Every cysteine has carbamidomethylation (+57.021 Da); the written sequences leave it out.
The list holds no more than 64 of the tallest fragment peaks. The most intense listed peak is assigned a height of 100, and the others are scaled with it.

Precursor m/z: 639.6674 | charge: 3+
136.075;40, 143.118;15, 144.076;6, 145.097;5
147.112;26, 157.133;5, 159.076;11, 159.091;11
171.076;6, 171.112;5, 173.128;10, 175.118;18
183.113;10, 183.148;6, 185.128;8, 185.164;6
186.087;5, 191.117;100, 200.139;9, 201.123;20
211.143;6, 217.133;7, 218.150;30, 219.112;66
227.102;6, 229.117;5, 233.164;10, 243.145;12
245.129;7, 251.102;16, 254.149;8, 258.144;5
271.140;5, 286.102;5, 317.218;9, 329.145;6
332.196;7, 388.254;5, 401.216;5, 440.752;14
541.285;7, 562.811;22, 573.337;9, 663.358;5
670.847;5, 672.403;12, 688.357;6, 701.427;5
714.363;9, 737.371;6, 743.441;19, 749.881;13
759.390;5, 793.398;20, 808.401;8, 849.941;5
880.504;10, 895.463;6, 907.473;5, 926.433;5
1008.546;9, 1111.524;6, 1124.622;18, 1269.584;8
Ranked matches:
* AFLSASTDPFHAVANAVAK | 99%
Mods: none
Calculated mass: 1915.9792 Da
Bond coverage: 14 of 18
Neutral mass: 1915.980 Da
Identified fragments:
147.112 y1+
218.150 y2+
317.218 y3+
388.254 y4+
573.337 y6+
672.403 y7+
743.441 y8+
880.504 y9+
440.752 y9++
1124.622 y11+
562.811 y11++
670.847 y13++
714.363 y14++
749.881 y15++
793.398 y16++
849.941 y17++
219.112 b2+
332.196 b3+
200.139 y2-H2O+
201.123 y2-NH3+
401.216 b4-H2O+
191.117 a2+
143.118 internal AV-CO
159.076 internal SA
171.112 internal AV
186.087 internal AN
217.133 internal PF-CO
245.129 internal PF

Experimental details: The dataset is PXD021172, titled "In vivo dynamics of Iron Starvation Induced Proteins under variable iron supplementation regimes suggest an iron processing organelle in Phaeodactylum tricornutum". Sample source (organism): Phaeodactylum tricornutum. Sample conditions: material: cells. Proteolysis was carried out with trypsin. Spectra from Q Exactive Plus.